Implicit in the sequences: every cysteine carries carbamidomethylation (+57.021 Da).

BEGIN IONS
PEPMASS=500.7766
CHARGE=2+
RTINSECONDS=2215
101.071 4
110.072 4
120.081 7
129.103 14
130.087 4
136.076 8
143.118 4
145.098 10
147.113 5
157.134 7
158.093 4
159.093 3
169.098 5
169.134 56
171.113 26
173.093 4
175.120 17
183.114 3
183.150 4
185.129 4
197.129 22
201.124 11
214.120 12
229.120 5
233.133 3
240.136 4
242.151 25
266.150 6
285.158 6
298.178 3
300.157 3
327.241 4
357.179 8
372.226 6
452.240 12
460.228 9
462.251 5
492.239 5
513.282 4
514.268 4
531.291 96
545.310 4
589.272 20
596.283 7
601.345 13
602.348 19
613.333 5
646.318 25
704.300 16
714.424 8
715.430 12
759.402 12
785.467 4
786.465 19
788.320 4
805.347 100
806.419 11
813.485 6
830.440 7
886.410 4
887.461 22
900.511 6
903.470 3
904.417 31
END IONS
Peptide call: LGALDPTASR
Confidence: very high
Chemical formula: C42H73N13O15
Precursor error: +3.7 ppm
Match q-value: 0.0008
From protein: Angiotensinogen (AGT, A0A6J2D9B9)
Position in protein: 138-147
Neutral mass: 999.539 Da
Peptide ends: one end was not made by the enzyme
Ion assignments:
175.120 y1 +R
531.291 y5
266.150 y5²⁺
646.318 y6 +D
759.402 y7 +L
830.440 y8 +A
887.461 y9 +G
171.113 b2 +LG
242.151 b3 +A
158.093 y1-NH3
513.282 y5-H2O
514.268 y5-NH3
143.118 a2
300.157 int. ALD
357.179 int. GALD

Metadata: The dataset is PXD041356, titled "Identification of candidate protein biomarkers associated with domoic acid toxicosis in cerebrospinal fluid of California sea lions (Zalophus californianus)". This sample is of Zalophus californianus origin. Sample details: material: cerebrospinal fluid; setting: stranded animals in rehabilitation, collected post-mortem. Cleavage enzyme: trypsin. The spectra were recorded on Orbitrap Fusion Lumos.